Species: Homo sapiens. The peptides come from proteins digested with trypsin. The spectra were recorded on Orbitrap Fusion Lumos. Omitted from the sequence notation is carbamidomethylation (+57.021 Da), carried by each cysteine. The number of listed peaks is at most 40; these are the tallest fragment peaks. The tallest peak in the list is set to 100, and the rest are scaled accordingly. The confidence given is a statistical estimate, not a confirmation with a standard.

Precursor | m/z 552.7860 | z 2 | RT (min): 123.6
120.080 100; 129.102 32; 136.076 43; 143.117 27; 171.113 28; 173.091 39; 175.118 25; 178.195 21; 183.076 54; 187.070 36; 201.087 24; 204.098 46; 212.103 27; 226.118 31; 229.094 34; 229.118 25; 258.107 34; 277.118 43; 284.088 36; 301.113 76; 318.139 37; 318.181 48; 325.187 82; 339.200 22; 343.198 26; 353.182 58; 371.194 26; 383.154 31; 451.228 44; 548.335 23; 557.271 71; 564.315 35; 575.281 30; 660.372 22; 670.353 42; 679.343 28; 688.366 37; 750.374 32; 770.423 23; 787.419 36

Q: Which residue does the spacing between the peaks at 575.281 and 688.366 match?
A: The spacing of 113.085 matches leucine or isoleucine (L/I), whose residue mass is 113.084.

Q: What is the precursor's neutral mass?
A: That works out to 1103.557 Da: (m/z − 1.00728) × 2.

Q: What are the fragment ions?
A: 120.080 [imm. F] | 301.113 [y(3)-NH3] | 557.271 [b(6)-H2O] | 353.182 [b(4)-H2O] | 183.076 [b(2)-H2O] | 318.181 [int. GLF] | 204.098 [y(2)] | 670.353 [b(7)-H2O] | 173.091 [a(2)] | 318.139 [y(3)] | 688.366 [b(7)] | 187.070 [y(2)-NH3] | 258.107 [b(3)] | 229.094 [int. NN] | 575.281 [b(6)] | 171.113 [int. GL] | 143.117 [int. GL-CO] | 343.198 [a(4)] | 371.194 [b(4)] | 201.087 [b(2)] | 660.372 [a(7)]

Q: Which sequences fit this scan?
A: EAGLFGLVNNA
Certainty: firm, 99%